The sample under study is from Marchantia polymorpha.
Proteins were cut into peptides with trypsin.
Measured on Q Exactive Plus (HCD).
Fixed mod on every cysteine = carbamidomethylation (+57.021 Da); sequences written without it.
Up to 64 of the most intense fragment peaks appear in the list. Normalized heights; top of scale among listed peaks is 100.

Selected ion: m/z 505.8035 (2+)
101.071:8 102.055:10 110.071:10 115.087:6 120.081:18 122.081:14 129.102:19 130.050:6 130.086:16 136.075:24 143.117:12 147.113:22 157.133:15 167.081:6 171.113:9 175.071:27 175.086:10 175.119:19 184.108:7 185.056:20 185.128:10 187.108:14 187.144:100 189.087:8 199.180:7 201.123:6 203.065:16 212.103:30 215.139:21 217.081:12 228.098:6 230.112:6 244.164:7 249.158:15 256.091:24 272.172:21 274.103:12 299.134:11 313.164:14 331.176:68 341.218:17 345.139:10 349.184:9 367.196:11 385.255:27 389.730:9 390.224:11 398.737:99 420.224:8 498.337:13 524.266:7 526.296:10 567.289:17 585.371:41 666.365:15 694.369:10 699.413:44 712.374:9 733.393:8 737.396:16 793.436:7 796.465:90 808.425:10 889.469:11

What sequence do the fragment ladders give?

The uncharged mass of the precursor at m/z 505.8035 (2+) is 1009.592 Da.

Start at 19.018 (water plus a proton) and follow the y series from the C-terminus:
y1 175.119: +156.101 = R
y2 272.172: +97.053 = P
y3 385.255: +113.083 = L/I
y4 498.337: +113.082 = L/I
y5 585.371: +87.034 = S
y6 699.413: +114.042 = N
y7 796.465: +97.052 = P
From the last y ion to the intact peptide (MH+): 214.13 = a gap, perhaps L/I + T

The steps fix <gap 214.13>PNSLLPR, where a mass stands for residues that they leave open. Each L may be isoleucine.

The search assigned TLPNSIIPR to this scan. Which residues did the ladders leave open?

TL weighs 214.132, for the gap of 214.13.
The whole peptide comes to 1009.592 Da, against 1009.592 measured.

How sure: 0.99
Ion assignments:
m/z 175.119: y1
m/z 272.172: y2
m/z 385.255: y3
m/z 498.337: y4
m/z 585.371: y5
m/z 699.413: y6
m/z 796.465: y7
m/z 398.737: y7 2+
m/z 215.139: b2
m/z 389.730: y7-H2O 2+
m/z 390.224: y7-NH3 2+
m/z 187.144: a2
m/z 184.108: internal PN-CO
m/z 201.123: internal SI
m/z 212.103: internal PN
m/z 299.134: internal PNS